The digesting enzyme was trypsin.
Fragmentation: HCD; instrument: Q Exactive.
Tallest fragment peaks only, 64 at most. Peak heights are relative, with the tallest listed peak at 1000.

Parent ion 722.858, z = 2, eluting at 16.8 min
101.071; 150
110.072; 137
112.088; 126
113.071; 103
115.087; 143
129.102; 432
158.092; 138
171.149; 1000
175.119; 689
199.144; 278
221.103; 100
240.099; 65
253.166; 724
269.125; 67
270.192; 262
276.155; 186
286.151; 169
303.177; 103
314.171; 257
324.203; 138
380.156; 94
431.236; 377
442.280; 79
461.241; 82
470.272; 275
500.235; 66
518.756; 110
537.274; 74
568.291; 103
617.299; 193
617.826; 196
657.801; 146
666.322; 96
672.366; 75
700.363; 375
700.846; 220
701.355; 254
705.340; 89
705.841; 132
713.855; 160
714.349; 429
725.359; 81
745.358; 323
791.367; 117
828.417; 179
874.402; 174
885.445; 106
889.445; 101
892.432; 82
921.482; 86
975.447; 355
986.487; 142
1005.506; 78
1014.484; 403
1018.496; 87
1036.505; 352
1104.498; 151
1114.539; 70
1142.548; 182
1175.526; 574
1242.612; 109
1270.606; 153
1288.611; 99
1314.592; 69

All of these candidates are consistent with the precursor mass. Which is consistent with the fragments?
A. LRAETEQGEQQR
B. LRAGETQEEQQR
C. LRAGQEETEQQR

A
b and y ions matched to peaks: 18 for A, 11 for B and 11 for C.

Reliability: 0.99
Matched peaks: Q immonium = 101.07, R-NH3 immonium = 112.09, y1-NH3 = 158.09, y1 = 175.12, b2-NH3 = 253.17, b2 = 270.19, y2-NH3 = 286.15, y2 = 303.18, b3-NH3 = 324.20, y3 = 431.24, a4 = 442.28, b4 = 470.27, y5 = 617.30, y11-NH3^2+ = 657.80, y11^2+ = 666.32, a6 = 672.37, b6 = 700.36, p-H2O^2+ = 713.86, p-NH3^2+ = 714.35, y6 = 745.36, b7 = 828.42, y7 = 874.40, b8 = 885.45, y8 = 975.45, a9 = 986.49, b9 = 1014.48, y9 = 1104.50, b10 = 1142.55, y10 = 1175.53, a11 = 1242.61, b11 = 1270.61, y11-NH3 = 1314.59